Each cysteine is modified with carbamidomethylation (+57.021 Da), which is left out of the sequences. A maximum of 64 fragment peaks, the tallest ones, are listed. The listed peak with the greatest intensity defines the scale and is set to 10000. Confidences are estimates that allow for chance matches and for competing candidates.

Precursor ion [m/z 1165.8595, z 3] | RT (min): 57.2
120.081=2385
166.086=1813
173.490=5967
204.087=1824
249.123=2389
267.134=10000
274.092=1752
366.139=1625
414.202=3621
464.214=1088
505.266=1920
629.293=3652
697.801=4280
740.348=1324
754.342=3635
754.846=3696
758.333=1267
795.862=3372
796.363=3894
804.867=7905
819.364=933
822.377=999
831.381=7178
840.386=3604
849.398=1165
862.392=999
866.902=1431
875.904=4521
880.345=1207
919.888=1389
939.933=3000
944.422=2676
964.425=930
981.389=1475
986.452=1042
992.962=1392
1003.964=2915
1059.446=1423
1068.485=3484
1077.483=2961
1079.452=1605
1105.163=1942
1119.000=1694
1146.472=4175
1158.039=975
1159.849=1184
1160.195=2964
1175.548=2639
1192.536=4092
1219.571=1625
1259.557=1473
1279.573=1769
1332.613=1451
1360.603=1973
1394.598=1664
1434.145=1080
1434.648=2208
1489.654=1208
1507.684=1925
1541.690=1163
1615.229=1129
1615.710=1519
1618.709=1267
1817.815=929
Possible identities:
#1 EALKDEYDDLSDLTAAQQETLSDWESQFTF - 99%
Formula: C153H223N35O59
Calculated monoisotopic mass: 3494.5525 Da
Precursor error: +1.2 ppm
Backbone bonds with an ion: 22 of 29
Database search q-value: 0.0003
Species: Homo sapiens
Neutral mass: 3494.557 Da
Specificity: one end was not made by the enzyme
Fragment assignments: y(2) 267.13; b(14)++ 804.87; b(7)-H2O 831.38; b(16)++ 875.90; b(12)++ 697.80; y(9) 1146.47; b(10) 1192.54; b(14)-H2O++ isotope 796.36; b(13)++ isotope 754.85; y(5) 629.29; b(13)++ 754.34; y(3) 414.20; b(15)++ 840.39; b(19)++ 1068.49; b(14)-H2O++ 795.86; b(17)++ 939.93; b(18)++ 1003.96; y(7) 944.42; b(21)++ 1175.55; y(2)-H2O 249.12; imm(F) 120.08; b(25)++ isotope 1434.65; y(11) 1360.60; b(13) 1507.68; y(1) 166.09; b(11) 1279.57; b(20)++ 1119.00; b(12) 1394.60; b(9) 1079.45; y(10) 1259.56; b(16)-H2O++ 866.90; y(8) 1059.45; y(6) 758.33; y(12) 1489.65; prec-H2O+++ 1159.85; b(7) 849.40; b(27)++ 1541.69; b(28)++ 1615.23; internal SQFT 464.21; b(25)++ 1434.15; b(8) 964.43

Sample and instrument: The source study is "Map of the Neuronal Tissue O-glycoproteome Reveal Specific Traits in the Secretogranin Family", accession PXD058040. The sample material stems from Homo sapiens. Experimental condition: strain: SH-SY5Y; material: conditioned culture medium (secretome); genotype: wild type; medium: serum-free RPMI. The protease used was trypsin. Mass spectrometer: Orbitrap Fusion. Fragmentation method: HCD.